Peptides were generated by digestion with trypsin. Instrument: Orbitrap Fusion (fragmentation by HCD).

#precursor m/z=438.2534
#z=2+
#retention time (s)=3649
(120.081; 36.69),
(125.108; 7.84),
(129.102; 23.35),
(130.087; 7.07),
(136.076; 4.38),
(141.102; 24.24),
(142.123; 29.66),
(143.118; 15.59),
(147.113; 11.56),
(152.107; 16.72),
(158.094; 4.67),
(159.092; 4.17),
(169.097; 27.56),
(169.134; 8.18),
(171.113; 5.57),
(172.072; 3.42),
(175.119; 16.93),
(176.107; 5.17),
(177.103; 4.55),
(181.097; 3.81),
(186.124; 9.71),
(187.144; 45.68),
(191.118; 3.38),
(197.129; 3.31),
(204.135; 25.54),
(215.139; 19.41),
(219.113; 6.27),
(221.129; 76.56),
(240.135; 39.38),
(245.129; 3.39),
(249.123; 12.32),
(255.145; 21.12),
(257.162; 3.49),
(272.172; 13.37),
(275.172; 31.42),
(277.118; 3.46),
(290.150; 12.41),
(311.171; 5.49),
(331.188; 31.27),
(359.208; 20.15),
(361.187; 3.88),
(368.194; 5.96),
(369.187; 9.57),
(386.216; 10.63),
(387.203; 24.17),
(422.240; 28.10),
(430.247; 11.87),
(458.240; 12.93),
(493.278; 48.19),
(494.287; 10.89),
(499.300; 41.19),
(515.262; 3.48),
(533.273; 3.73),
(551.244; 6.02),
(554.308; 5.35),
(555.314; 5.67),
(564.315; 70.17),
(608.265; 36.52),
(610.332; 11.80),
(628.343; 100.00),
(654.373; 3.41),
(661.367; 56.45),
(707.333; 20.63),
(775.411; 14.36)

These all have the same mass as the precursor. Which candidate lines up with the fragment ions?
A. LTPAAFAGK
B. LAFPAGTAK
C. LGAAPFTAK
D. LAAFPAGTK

Option A. How many b and y ions does each candidate match? 9 for A, 1 for B, 2 for C and 2 for D.

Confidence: almost certain, 99%
Assigned peaks:
  120.081 immonium F
  129.102 y1-H2O
  130.087 y1-NH3
  147.113 y1
  186.124 y2-H2O
  187.144 a2
  197.129 b2-H2O
  204.135 y2
  215.139 b2
  240.135 internal PAA
  257.162 y3-H2O
  275.172 y3
  290.150 internal AAF
  331.188 y7++
  361.187 internal AAFA
  387.203 internal PAAF
  422.240 y4
  458.240 internal PAAFA
  493.278 y5
  515.262 internal PAAFAG
  564.315 y6
  661.367 y7